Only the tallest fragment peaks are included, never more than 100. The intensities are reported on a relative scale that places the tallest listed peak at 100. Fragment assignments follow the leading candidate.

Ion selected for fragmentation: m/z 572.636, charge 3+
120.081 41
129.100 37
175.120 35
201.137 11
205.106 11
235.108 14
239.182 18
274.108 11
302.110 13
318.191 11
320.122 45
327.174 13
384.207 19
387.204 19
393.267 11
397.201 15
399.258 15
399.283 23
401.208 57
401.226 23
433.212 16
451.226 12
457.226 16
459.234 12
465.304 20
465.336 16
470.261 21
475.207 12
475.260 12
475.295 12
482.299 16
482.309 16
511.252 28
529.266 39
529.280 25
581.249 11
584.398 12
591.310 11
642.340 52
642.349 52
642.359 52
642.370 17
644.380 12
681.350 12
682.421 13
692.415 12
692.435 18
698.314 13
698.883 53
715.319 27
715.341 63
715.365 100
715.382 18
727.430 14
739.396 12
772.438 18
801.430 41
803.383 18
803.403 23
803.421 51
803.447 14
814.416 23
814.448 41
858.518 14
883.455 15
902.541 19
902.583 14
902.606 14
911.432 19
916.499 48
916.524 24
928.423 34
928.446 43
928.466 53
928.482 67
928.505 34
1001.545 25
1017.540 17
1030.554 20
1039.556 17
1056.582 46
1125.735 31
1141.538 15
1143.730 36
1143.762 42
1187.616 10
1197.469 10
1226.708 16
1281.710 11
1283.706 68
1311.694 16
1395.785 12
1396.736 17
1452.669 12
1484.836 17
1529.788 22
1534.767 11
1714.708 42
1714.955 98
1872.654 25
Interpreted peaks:
120.08: Imm-F
175.12: y1
302.11: b3-H2O
320.12: b3
401.21: y3
433.21: b4
529.27: y4
642.35: y11++
698.31: y5-NH3
698.88: y12++
715.34: y5
772.44: y13++
814.42: y6
911.43: y7-NH3
928.47: y7
1001.55: b10
1187.62: b11
1283.71: y11
Leading candidate: GDFLGAVKNVWQPER - 99%
Formula: C78H118N22O22
Calculated mass: 1714.8791 Da
Matched intensity: 25%
Protein: Epsilon-sarcoglycan (SGCE, O43556)
Location: 181-195
Species: Homo sapiens
Precursor neutral mass: 1714.886 Da

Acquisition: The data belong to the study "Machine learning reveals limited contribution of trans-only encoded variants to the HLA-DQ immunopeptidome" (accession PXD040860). Species sampled: Homo sapiens. Enzyme field: none; sample not digested. The instrument used was TripleTOF 5600.